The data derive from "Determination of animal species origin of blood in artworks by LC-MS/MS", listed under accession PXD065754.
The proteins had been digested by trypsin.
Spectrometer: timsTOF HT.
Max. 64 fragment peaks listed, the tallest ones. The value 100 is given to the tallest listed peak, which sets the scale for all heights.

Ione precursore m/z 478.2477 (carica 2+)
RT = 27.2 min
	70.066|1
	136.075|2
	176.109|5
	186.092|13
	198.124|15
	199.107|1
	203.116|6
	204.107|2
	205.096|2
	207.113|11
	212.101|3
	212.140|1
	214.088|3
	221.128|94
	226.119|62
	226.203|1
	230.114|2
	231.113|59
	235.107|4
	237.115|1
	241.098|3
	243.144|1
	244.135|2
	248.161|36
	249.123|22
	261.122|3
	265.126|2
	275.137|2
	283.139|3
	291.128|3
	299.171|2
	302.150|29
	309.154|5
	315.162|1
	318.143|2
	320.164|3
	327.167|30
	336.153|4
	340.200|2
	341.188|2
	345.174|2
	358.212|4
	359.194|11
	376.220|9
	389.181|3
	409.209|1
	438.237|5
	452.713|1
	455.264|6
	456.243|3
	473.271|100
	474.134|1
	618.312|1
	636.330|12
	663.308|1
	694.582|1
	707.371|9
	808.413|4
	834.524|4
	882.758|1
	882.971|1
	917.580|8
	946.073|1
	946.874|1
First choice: FTAYPQTK - secure, 99%
Modified residues: none
Molecular formula: C45H66N10O13
Calculated mass: 954.4811 Da
Error: -0.2 ppm
Share of listed intensity explained: 86%
Cleavages seen: 6 of 7
Measured neutral mass: 954.481 Da
Termini: one end was not made by the enzyme
Residues the ladder does not order: T7-K8
Matched peaks: 70.066 [immonium P], 136.075 [immonium Y], 198.124 [int PQ-CO], 207.113 [int AY-CO], 212.101 [int QT-H2O], 221.128 [a2], 226.119 [int PQ], 230.114 [int QT], 231.113 [b2-H2O], 235.107 [int AY], 248.161 [y2], 249.123 [b2], 261.122 [int YP], 302.150 [b3-H2O], 309.154 [int PQT-H2O], 318.143 [int TAY-H2O], 320.164 [b3], 327.167 [int PQT], 336.153 [int TAY], 358.212 [y3-H2O], 359.194 [y3-NH3], 376.220 [y3], 389.181 [int YPQ], 455.264 [y4-H2O], 456.243 [y4-NH3], 473.271 [y4], 636.330 [y5], 707.371 [y6], 808.413 [y7]